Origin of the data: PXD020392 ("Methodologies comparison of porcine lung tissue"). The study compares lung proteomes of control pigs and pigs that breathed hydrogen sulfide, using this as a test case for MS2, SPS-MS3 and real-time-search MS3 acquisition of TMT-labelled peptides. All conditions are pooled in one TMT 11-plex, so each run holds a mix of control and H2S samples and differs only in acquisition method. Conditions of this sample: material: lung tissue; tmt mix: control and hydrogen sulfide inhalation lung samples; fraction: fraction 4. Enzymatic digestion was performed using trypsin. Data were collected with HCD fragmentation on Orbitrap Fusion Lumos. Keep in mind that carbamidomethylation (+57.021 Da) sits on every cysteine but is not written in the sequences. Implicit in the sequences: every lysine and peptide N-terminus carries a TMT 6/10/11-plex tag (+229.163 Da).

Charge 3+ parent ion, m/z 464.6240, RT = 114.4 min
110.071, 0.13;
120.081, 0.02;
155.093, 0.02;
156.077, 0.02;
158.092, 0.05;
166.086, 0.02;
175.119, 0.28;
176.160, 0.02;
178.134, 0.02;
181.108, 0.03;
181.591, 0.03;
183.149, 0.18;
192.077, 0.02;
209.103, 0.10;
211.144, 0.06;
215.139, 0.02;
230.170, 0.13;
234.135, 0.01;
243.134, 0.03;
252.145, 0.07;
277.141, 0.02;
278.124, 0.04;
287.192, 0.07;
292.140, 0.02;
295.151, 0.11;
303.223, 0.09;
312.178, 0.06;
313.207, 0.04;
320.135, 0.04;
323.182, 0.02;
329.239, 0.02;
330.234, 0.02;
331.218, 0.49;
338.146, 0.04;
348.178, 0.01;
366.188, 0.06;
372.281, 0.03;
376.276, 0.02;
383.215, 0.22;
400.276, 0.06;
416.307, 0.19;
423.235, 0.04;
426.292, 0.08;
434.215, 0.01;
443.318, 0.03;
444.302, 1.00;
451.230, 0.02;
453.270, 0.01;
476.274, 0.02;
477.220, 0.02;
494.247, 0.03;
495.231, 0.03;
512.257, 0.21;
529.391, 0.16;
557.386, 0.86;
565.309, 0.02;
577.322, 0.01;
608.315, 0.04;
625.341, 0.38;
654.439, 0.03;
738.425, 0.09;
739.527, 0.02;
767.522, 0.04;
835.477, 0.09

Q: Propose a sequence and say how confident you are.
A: TLIPILEAHR
Estimated confidence: very strong

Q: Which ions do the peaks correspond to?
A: 175.119 -> y1 +R, 312.178 -> y2 +H, 383.215 -> y3 +A, 512.257 -> y4 +E, 625.341 -> y5 +L, 738.425 -> y6 +I, 835.477 -> y7 +P, 331.218 -> b1 +T, 444.302 -> b2 +L, 557.386 -> b3 +I, 654.439 -> b4 +P, 767.522 -> b5 +I, 158.092 -> y1-17, 295.151 -> y2-17, 366.188 -> y3-17, 494.247 -> y4-18, 495.231 -> y4-17, 608.315 -> y5-17, 426.292 -> b2-18, 303.223 -> a1, 416.307 -> a2, 529.391 -> a3, 739.527 -> a5, 181.108 -> int. AH-28, 183.149 -> int. IP-28, 209.103 -> int. AH, 211.144 -> int. IP, 215.139 -> int. LE-28, 243.134 -> int. LE, 320.135 -> int. EAH-18, 338.146 -> int. EAH, 451.230 -> int. LEAH, 453.270 -> int. PILE, 110.071 -> imm(H), 230.170 -> cleaved tag

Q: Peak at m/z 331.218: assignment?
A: At m/z 331.218 the ion is b1, which denotes the first residue (T), charge 1+.

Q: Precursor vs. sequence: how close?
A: The deviation from the calculated m/z of 464.6239 is +0.2 ppm.

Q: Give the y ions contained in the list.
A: y1, y2, y3, y4, y5, y6 and y7.

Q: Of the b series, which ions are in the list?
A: b1, b2, b3, b4 and b5.